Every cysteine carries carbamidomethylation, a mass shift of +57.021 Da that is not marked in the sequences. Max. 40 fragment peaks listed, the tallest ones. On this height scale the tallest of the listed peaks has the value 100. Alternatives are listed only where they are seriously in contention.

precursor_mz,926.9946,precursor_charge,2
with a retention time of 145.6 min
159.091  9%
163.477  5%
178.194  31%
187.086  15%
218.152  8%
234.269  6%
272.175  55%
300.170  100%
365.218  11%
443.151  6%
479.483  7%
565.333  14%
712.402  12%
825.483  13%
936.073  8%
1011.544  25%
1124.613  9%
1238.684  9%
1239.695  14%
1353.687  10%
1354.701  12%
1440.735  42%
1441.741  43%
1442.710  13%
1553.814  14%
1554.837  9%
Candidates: {"LWISN(+0.98)GGLADIFTVFAK": "98%"}
Mods: deamidation on N5 | Elemental formula: C89H133N19O24 | Monoisotopic mass: 1851.9771 Da | Precursor mass error: -1.3 ppm | Explained intensity: 77% | Bonds covered: 11 of 16 | Observed mass: 1851.975 Da
Interpreted peaks: imm W 159.091; y_2 218.152; a_2 272.175; b_2 300.170; y_3 365.218; y_5 565.333; y_6 712.402; y_7 825.483; y_9 1011.544; y_10 1124.613; y_12 1238.684; y_13 1353.687; y_13 iso1 1354.701; y_14 1440.735; y_14 iso1 1441.741; y_15 1553.814

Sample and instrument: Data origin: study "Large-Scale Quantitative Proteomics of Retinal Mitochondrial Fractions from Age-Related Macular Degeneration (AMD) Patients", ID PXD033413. The sample was taken from Homo sapiens. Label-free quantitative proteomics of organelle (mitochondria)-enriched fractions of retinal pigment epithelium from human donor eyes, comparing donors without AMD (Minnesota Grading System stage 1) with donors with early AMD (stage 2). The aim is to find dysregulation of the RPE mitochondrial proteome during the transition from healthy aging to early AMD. Sample details: material: retinal pigment epithelium, organelle-enriched fraction; clinical group: no AMD (Minnesota Grading System stage 1). Proteins were subjected to digestion with trypsin. MS/MS acquired on Orbitrap Fusion Lumos.